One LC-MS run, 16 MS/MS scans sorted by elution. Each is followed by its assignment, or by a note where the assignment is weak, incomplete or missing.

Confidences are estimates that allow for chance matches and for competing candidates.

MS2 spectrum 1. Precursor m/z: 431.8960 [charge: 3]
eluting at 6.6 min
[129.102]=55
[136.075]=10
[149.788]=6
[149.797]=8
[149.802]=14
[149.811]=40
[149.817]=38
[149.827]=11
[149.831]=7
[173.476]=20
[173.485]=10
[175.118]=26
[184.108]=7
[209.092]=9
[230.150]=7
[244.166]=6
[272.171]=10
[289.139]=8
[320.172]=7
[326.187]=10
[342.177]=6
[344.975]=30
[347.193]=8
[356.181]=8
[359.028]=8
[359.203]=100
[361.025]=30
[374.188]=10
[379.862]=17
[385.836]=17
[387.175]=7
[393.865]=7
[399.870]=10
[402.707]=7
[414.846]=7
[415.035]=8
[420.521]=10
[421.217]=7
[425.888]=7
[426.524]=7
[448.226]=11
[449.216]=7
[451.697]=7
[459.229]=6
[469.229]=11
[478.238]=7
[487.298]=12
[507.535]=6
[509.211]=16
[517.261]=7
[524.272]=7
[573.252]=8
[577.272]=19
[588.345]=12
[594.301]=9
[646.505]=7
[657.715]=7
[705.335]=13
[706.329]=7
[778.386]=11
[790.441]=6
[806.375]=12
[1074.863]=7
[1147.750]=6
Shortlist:
* YREQQTKPSR picked at isotope +1: 0.99
Assignments: 136.075 -> imm(Y), 175.118 -> y1, 289.139 -> b4 2+, 320.172 -> b2, 342.177 -> y3-NH3, 359.203 -> y3, 421.217 -> a3, 425.888 -> prec-NH3 3+, 449.216 -> b3, 459.229 -> b7-NH3 2+, 487.298 -> y4, 577.272 -> b4, 588.345 -> y5, 705.335 -> b5, 778.386 -> a6, 806.375 -> b6

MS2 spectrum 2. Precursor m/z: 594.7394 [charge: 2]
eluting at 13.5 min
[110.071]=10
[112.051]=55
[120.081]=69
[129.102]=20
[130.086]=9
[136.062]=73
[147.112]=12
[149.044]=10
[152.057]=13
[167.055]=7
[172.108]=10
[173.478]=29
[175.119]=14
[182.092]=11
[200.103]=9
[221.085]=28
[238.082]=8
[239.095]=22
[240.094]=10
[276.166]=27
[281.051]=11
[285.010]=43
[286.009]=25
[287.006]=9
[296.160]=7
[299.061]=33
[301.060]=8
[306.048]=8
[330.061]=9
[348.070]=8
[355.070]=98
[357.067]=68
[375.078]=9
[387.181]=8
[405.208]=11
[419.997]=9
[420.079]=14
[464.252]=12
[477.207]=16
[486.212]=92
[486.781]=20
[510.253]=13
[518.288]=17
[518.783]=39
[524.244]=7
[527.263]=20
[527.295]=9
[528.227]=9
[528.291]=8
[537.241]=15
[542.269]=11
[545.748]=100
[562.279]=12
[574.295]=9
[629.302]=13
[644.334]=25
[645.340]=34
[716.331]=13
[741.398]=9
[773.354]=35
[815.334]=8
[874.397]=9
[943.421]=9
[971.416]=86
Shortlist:
* FS[Phospho]TGSSHETR: 0.95
Assignments: 110.071 -> imm(H), 120.081 -> imm(F), 175.119 -> y1, 276.166 -> y2, 387.181 -> y7 2+, 405.208 -> y3, 542.269 -> y4, 545.748 -> prec-H3PO4 2+, 629.302 -> y5, 716.331 -> y6, 773.354 -> y7, 815.334 -> b8-H3PO4, 874.397 -> y8, 943.421 -> y9-H3PO4

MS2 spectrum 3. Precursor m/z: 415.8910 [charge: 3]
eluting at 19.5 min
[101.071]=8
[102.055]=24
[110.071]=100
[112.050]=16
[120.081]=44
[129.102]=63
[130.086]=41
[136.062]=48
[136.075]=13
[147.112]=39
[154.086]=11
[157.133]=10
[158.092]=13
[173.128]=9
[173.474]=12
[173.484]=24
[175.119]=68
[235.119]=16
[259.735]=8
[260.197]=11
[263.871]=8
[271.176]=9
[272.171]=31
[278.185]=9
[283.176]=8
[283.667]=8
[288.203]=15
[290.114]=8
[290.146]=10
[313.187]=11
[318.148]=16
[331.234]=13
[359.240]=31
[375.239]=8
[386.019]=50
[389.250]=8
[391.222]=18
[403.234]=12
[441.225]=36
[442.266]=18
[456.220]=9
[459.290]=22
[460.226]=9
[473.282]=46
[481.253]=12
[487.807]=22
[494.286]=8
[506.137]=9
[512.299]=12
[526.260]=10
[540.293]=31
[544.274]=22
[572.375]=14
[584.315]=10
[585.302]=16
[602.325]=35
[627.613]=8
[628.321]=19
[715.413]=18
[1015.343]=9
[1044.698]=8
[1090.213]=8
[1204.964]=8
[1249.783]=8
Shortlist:
* AKAGSEVENAIR picked at isotope +1: 0.99
Assignments: 102.055 -> imm(E), 158.092 -> y1-NH3, 175.119 -> y1, 271.176 -> b3, 288.203 -> y2, 359.240 -> y3, 473.282 -> y4, 526.260 -> b6-H2O, 544.274 -> b6, 584.315 -> y5-H2O, 585.302 -> y5-NH3, 602.325 -> y5

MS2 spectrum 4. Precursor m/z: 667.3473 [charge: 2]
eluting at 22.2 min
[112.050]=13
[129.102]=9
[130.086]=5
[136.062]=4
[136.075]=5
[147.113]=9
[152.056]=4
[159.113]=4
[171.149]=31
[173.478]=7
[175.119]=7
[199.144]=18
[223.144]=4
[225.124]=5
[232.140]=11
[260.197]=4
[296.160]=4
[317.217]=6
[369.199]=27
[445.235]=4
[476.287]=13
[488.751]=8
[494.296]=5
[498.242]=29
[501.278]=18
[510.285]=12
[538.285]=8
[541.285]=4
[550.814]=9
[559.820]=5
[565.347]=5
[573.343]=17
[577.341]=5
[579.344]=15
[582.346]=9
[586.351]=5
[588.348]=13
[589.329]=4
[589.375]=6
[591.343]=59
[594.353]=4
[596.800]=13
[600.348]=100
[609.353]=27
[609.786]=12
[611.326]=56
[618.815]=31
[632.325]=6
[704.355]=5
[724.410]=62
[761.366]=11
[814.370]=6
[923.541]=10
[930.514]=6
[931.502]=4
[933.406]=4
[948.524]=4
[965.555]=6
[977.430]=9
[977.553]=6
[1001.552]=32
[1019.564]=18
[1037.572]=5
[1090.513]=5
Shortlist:
* EKVSKEDAEGIK picked at isotope +1: 0.80
Assignments: 129.102 -> y1-H2O, 130.086 -> y1-NH3, 147.113 -> y1, 260.197 -> y2, 317.217 -> y3, 445.235 -> y8 2+, 488.751 -> y9 2+, 538.285 -> y10 2+, 632.325 -> y6, 761.366 -> y7

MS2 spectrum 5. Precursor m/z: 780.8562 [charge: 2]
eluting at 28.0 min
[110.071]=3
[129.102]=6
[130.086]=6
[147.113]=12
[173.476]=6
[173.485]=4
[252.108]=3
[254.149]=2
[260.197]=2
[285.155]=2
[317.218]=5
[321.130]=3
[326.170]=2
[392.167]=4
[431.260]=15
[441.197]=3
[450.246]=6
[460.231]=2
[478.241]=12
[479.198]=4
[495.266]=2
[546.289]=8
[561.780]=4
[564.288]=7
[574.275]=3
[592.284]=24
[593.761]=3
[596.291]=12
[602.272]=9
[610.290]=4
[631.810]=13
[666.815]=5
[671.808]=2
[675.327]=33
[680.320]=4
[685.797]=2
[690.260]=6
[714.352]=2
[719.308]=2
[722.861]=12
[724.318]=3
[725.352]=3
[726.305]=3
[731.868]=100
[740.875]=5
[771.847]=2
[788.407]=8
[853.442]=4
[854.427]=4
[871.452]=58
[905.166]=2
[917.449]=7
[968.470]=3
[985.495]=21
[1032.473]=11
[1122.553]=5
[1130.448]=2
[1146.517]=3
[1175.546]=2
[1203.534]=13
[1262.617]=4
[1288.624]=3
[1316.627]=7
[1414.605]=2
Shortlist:
* ISAS[Phospho]HNPVEDNGIK: 0.99
Assignments: 110.071 -> imm(H), 129.102 -> y1-H2O, 130.086 -> y1-NH3, 147.113 -> y1, 252.108 -> internal-HN, 254.149 -> b3-H2O, 260.197 -> y2, 285.155 -> internal-NGI, 317.218 -> y3, 326.170 -> internal-PVE, 431.260 -> y4, 441.197 -> internal-PVED, 478.241 -> b5-H3PO4, 546.289 -> y5, 561.780 -> y10 2+, 592.284 -> b6-H3PO4, 596.291 -> y11-H3PO4 2+, 602.272 -> b12-H3PO4 2+, 631.810 -> y12-H3PO4 2+, 675.327 -> y6, 690.260 -> b6, 724.318 -> y13 2+, 731.868 -> prec-H3PO4 2+, 771.847 -> prec-H2O 2+, 788.407 -> b8-H3PO4, 853.442 -> y8-H2O, 854.427 -> y8-NH3, 871.452 -> y8, 917.449 -> b9-H3PO4, 968.470 -> y9-NH3, 985.495 -> y9, 1032.473 -> b10-H3PO4, 1122.553 -> y10, 1130.448 -> b10, 1146.517 -> b11-H3PO4, 1203.534 -> b12-H3PO4, 1262.617 -> y12-H3PO4, 1316.627 -> b13-H3PO4, 1414.605 -> b13

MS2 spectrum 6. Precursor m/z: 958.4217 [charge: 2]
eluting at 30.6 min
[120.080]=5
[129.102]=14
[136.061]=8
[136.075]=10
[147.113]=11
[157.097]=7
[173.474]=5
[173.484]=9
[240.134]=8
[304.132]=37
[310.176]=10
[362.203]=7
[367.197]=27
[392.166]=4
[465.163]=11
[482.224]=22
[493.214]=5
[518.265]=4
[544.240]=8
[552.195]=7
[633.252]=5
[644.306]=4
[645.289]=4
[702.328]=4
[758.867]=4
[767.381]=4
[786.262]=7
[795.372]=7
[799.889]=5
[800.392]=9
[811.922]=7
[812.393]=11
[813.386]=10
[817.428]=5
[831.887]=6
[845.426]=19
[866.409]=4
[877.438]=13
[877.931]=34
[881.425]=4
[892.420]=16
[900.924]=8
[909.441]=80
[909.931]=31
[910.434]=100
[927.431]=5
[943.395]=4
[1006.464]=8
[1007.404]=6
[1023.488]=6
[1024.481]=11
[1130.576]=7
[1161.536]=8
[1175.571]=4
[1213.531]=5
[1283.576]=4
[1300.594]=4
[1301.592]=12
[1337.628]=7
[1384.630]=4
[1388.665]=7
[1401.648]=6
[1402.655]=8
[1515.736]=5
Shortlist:
* GVM[Oxidation]ITAS[Phospho]HNPPAYNGYK: 0.95
Assignments: 129.102 -> a2, 136.075 -> imm(Y), 147.113 -> y1, 157.097 -> b2, 240.134 -> b3-CH4SO, 304.132 -> b3, 310.176 -> y2, 367.197 -> y3, 518.265 -> b5, 644.306 -> y5, 812.393 -> y7, 892.420 -> y8-NH3, 909.441 -> y8, 1007.404 -> b9, 1023.488 -> y9, 1300.594 -> y12-H3PO4, 1337.628 -> b13-H3PO4, 1401.648 -> y13-H3PO4, 1402.655 -> y13-H3PO4 M+1

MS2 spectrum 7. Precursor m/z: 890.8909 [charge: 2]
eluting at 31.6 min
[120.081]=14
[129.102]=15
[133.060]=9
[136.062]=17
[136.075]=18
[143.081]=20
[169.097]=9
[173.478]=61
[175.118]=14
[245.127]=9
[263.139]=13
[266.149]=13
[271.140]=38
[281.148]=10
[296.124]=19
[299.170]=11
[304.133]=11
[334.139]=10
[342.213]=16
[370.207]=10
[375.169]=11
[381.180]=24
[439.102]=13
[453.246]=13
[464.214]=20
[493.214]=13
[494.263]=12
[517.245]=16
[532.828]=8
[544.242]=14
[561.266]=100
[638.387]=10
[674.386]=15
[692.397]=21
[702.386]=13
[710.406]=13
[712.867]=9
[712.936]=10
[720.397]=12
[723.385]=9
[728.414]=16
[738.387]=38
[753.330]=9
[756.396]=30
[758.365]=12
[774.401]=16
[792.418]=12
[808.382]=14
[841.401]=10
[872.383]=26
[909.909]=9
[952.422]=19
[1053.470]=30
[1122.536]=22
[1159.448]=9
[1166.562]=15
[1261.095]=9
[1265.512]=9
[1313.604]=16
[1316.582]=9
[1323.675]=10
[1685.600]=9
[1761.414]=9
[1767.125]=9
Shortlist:
* AAAGVM[Oxidation]ITAS[Phospho]HNPPAYN: 0.90
* AAAGVM[Oxidation]IT[Phospho]ASHNPPAYN: 0.10
Too few site-determining ions to place the modification firmly.
Assignments for the first candidate: 133.060 -> y1, 136.075 -> imm(Y), 143.081 -> b2, 266.149 -> internal-PPA, 271.140 -> b4, 296.124 -> y2, 299.170 -> internal-AAGV, 304.133 -> internal-GVM[Oxidation], 342.213 -> a5, 370.207 -> b5, 375.169 -> internal-AGVM[Oxidation], 453.246 -> b6-CH4SO, 464.214 -> y4, 517.245 -> b6, 544.242 -> y5-NH3, 561.266 -> y5, 952.422 -> y9-H3PO4, 1053.470 -> y10-H3PO4, 1122.536 -> b12-H3PO4, 1166.562 -> y11-H3PO4, 1313.604 -> y12-H3PO4

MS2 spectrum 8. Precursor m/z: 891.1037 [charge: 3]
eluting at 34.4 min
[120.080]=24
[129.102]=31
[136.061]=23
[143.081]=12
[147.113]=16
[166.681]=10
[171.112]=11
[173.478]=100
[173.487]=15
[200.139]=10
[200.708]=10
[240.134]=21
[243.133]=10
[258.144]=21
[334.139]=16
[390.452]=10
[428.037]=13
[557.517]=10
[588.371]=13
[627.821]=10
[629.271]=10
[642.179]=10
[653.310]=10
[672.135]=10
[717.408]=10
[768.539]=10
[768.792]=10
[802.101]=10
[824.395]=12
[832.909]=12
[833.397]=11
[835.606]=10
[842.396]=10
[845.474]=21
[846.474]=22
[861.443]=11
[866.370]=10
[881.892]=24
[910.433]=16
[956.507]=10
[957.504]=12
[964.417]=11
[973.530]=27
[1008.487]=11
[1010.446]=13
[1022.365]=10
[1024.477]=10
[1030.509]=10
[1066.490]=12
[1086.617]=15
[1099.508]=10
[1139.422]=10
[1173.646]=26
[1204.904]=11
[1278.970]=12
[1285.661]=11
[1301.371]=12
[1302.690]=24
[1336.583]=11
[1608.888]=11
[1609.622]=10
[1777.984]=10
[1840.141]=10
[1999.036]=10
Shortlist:
* MAKPKS[Phospho]STTEQVESLQQENTILK picked at isotope +1: 0.25
* MAKPKSS[Phospho]TTEQVESLQQENTILK picked at isotope +1: 0.25
* MAKPKSST[Phospho]TEQVESLQQENTILK picked at isotope +1: 0.20
* MAKPKSSTT[Phospho]EQVESLQQENTILK picked at isotope +1: 0.15
Too few site-determining ions to place the modification firmly.
Assignments for the first candidate: 129.102 -> y1-H2O, 147.113 -> y1, 588.371 -> y5, 717.408 -> y6, 845.474 -> y7, 846.474 -> y7 M+1, 956.507 -> y8-NH3, 957.504 -> y8-NH3 M+1, 973.530 -> y8, 1086.617 -> y9, 1173.646 -> y10, 1285.661 -> y11-NH3, 1302.690 -> y11

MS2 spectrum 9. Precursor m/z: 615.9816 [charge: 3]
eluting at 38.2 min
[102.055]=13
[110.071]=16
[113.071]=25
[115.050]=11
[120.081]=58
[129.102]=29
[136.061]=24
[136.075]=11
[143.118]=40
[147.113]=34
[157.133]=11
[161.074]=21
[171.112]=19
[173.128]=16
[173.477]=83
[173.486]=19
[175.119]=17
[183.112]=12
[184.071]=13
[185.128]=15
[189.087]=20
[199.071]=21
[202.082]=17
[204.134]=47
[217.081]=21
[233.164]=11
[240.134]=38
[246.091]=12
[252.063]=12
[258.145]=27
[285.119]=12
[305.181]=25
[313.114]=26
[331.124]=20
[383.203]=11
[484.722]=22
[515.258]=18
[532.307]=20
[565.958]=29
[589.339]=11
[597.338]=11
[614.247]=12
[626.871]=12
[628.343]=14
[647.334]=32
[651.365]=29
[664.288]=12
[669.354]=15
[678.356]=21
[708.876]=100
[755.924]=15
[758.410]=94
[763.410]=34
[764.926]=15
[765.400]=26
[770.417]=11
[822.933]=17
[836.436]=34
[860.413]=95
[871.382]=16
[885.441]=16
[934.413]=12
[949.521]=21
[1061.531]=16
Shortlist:
* GGSEVDALRNSLN[Deamidated]NLTGK: 0.95
Assignments: 102.055 -> imm(E), 115.050 -> b2, 129.102 -> y1-H2O, 147.113 -> y1, 184.071 -> b3-H2O, 202.082 -> b3, 204.134 -> y2, 258.145 -> y5-NH3 2+, 305.181 -> y3, 313.114 -> b4-H2O, 331.124 -> b4, 532.307 -> y5, 647.334 -> y6, 651.365 -> y12 2+, 708.876 -> y13 2+, 758.410 -> y14 2+, 822.933 -> y15 2+, 885.441 -> b9

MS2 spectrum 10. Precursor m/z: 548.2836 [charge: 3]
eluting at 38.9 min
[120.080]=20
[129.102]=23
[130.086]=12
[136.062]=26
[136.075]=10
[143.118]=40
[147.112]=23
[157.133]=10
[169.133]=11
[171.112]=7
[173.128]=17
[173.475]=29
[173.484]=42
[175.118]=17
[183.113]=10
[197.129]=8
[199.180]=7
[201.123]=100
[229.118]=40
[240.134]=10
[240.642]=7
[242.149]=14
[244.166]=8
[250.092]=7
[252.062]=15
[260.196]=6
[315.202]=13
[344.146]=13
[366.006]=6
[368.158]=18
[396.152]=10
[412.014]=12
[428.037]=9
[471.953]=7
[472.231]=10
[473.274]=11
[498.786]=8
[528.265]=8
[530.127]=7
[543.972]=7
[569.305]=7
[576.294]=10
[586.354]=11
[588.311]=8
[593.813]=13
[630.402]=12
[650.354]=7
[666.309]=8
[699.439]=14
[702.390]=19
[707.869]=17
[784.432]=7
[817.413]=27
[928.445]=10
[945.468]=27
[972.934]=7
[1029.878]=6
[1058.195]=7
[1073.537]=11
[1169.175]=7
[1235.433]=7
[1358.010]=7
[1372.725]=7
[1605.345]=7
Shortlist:
* DLDLLQQN[Deamidated]GNDRLK: 0.99
Assignments: 129.102 -> y1-H2O, 130.086 -> y1-NH3, 147.112 -> y1, 201.123 -> a2, 229.118 -> b2, 260.196 -> y2, 344.146 -> b3, 528.265 -> y9-H2O 2+, 593.813 -> y10 2+, 650.354 -> y11 2+, 702.390 -> y6, 707.869 -> y12 2+, 817.413 -> y7, 928.445 -> y8-NH3, 945.468 -> y8, 1073.537 -> y9

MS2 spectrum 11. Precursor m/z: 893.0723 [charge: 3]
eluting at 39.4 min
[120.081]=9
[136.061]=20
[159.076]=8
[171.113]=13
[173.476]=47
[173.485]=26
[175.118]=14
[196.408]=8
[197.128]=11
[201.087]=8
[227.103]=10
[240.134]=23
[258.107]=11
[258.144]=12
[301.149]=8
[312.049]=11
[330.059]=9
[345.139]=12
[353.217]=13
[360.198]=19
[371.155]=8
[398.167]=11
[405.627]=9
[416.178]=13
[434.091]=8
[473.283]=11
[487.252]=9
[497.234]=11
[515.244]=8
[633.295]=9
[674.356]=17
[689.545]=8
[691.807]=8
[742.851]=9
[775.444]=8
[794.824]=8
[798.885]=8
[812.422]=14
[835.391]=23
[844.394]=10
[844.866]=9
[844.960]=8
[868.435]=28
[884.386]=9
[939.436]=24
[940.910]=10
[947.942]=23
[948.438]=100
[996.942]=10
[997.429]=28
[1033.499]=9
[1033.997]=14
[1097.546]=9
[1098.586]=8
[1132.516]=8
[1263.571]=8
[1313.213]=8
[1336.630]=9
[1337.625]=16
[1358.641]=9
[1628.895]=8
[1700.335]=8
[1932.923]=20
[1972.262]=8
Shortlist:
* ASGEAVGLPEGQFGNS[Phospho]EVGHSNIGAGR: 0.90
Assignments: 120.081 -> imm(F), 159.076 -> b2, 175.118 -> y1, 258.107 -> internal-GEA, 345.139 -> b4, 360.198 -> y4, 398.167 -> b5-H2O, 416.178 -> b5, 473.283 -> y5, 487.252 -> a6, 497.234 -> b6-H2O, 515.244 -> b6, 674.356 -> y7, 868.435 -> y9, 947.942 -> y19-H3PO4 2+, 1336.630 -> y14-H3PO4

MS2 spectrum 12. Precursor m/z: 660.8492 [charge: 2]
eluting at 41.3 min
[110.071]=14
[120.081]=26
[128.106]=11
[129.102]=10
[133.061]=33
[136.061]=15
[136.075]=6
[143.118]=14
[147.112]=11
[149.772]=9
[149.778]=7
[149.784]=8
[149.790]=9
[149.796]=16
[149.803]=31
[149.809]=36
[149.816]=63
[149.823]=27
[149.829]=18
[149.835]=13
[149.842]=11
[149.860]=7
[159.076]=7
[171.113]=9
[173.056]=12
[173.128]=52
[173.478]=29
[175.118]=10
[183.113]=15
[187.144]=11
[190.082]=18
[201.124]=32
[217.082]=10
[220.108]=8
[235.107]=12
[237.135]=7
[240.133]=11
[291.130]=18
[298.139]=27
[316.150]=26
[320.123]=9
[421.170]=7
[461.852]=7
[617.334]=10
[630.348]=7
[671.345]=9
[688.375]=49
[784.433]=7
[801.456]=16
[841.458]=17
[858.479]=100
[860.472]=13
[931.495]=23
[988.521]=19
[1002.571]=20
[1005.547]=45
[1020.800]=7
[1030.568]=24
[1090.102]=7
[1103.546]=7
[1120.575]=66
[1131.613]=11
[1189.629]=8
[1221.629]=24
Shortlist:
* VTDFGIARAVTGN: 0.99
Assignments: 120.081 -> imm(F), 133.061 -> y1, 143.118 -> internal-GI-CO, 159.076 -> internal-TG, 171.113 -> internal-GI, 173.056 -> y2-NH3, 173.128 -> a2, 183.113 -> b2-H2O, 190.082 -> y2, 201.124 -> b2, 217.082 -> internal-TD, 291.130 -> y3, 298.139 -> b3-H2O, 316.150 -> b3, 320.123 -> internal-DFG, 421.170 -> internal-TDFG, 617.334 -> y6, 671.345 -> y7-NH3, 688.375 -> y7, 784.433 -> y8-NH3, 801.456 -> y8, 841.458 -> y9-NH3, 858.479 -> y9, 931.495 -> b9, 988.521 -> y10-NH3, 1002.571 -> a10, 1005.547 -> y10, 1030.568 -> b10, 1103.546 -> y11-NH3, 1120.575 -> y11, 1131.613 -> b11, 1221.629 -> y12

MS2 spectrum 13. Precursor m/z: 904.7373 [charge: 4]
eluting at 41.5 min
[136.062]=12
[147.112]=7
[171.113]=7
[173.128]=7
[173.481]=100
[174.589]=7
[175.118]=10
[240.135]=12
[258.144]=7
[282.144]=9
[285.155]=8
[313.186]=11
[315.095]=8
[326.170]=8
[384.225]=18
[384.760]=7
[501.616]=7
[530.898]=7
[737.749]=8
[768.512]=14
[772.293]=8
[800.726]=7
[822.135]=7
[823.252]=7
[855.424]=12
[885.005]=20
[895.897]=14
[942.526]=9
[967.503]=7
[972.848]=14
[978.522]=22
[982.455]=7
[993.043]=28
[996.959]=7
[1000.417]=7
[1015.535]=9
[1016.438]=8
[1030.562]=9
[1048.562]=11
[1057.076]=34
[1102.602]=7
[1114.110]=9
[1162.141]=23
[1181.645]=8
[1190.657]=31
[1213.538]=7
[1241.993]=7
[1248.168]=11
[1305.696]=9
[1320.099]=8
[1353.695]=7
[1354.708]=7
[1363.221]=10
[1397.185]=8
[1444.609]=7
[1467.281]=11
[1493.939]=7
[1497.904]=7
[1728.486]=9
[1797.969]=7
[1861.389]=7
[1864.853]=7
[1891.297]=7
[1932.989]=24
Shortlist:
* VVNALGQPLDNNGPIQTDTYRPVESPAPGVIVRK picked at isotope +1: 0.65
* VVNALGQPLDNN[Deamidated]GPIQTDTYRPVESPAPGVIVRK: 0.25
Deamidation and a 13C precursor both add about 1 Da.
Assignments for the first candidate: 147.112 -> y1, 285.155 -> internal-VNA, 313.186 -> b3, 326.170 -> internal-PLD, 384.225 -> b4, 384.760 -> y7 2+, 768.512 -> y7, 885.005 -> y16 2+, 942.526 -> y17 2+, 978.522 -> y27 3+, 993.043 -> y18 2+, 1048.562 -> y19-NH3 2+, 1057.076 -> y19 2+, 1162.141 -> y21 2+, 1181.645 -> y22-H2O 2+, 1190.657 -> y22 2+, 1353.695 -> y25-NH3 2+, 1467.281 -> y27 2+

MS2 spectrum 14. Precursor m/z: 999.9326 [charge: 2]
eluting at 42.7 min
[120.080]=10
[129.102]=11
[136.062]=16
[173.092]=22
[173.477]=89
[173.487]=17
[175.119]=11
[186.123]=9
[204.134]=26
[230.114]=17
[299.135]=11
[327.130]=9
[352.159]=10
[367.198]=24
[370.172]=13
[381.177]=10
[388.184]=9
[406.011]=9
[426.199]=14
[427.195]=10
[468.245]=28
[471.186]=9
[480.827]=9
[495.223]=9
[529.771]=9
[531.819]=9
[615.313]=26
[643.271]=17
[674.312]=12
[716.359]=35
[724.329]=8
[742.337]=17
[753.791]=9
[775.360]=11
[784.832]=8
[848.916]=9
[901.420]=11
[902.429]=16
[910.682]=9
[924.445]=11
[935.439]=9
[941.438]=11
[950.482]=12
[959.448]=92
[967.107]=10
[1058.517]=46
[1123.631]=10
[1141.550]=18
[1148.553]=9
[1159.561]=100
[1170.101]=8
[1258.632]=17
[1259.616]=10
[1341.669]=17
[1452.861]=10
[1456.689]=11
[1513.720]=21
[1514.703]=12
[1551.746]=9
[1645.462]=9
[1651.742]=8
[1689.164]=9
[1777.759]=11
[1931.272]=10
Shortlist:
* TAGSAGDT[Phospho]VTVGGETFTYGK: 0.99
Assignments: 120.080 -> imm(F), 129.102 -> y1-H2O, 173.092 -> b2, 186.123 -> y2-H2O, 204.134 -> y2, 230.114 -> b3, 299.135 -> b4-H2O, 367.198 -> y3, 370.172 -> b5-H2O, 388.184 -> b5, 427.195 -> b6-H2O, 468.245 -> y4, 615.313 -> y5, 643.271 -> b8-H3PO4, 716.359 -> y6, 742.337 -> b9-H3PO4, 902.429 -> y8, 941.438 -> y9-H2O, 959.448 -> y9, 1058.517 -> y10, 1141.550 -> y11-H2O, 1159.561 -> y11, 1258.632 -> y12, 1341.669 -> y13-H3PO4, 1456.689 -> y14-H3PO4, 1513.720 -> y15-H3PO4

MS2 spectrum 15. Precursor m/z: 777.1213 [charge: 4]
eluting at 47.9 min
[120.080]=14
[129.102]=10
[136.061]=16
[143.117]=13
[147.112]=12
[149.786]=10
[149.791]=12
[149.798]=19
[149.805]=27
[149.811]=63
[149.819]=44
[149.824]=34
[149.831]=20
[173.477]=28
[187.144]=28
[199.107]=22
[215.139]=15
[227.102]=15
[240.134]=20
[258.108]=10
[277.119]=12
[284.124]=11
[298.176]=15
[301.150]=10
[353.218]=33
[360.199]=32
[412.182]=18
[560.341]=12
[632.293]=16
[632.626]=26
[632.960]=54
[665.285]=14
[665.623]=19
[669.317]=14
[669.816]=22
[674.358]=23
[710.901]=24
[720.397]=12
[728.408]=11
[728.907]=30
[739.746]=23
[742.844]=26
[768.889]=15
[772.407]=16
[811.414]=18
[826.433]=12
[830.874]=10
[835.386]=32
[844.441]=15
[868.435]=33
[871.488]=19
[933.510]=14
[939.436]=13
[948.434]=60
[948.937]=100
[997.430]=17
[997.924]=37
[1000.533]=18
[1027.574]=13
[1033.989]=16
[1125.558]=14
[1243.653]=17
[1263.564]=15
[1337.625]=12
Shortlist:
* TTLLASGEAVGLPEGQFGNS[Phospho]EVGHSNIGAGR: 0.45
* T[Phospho]TLLASGEAVGLPEGQFGNSEVGHSNIGAGR: 0.10
Too few site-determining ions to place the modification firmly.
Assignments for the first candidate: 120.080 -> imm(F), 298.176 -> b3-H2O, 360.199 -> y4, 674.358 -> y7, 811.414 -> y8, 826.433 -> b9-H2O, 844.441 -> b9, 868.435 -> y9, 1000.533 -> b11, 1263.564 -> y12

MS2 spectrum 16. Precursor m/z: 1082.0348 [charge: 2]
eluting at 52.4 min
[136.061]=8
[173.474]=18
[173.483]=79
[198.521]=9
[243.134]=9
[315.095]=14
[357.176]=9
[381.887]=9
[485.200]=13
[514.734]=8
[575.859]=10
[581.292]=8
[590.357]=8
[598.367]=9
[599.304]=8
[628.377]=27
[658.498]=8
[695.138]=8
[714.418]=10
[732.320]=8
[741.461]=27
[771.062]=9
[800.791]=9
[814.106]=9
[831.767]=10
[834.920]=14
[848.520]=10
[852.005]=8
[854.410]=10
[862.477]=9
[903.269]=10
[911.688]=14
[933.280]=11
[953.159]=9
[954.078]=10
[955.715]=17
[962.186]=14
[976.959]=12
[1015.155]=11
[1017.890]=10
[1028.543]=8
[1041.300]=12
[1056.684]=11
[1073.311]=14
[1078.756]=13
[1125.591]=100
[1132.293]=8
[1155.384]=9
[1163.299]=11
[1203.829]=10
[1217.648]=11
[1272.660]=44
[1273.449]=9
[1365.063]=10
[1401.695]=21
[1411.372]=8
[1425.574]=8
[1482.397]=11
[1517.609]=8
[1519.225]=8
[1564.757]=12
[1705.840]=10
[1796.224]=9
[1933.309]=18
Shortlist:
* ELLNEYEFPGDDIPVIRGS: 0.90
Assignments: 243.134 -> b2, 357.176 -> internal-LNE, 581.292 -> b5-H2O, 599.304 -> b5, 628.377 -> y6, 741.461 -> y7, 1028.543 -> y10, 1125.591 -> y11, 1272.660 -> y12, 1401.695 -> y13, 1564.757 -> y14

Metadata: Sample from Alicyclobacillus acidoterrestris. Conditions of this sample: material: cells; medium: AAM medium. Cleavage enzyme: trypsin. The instrument in this experiment was Q Exactive HF; ions were fragmented by HCD.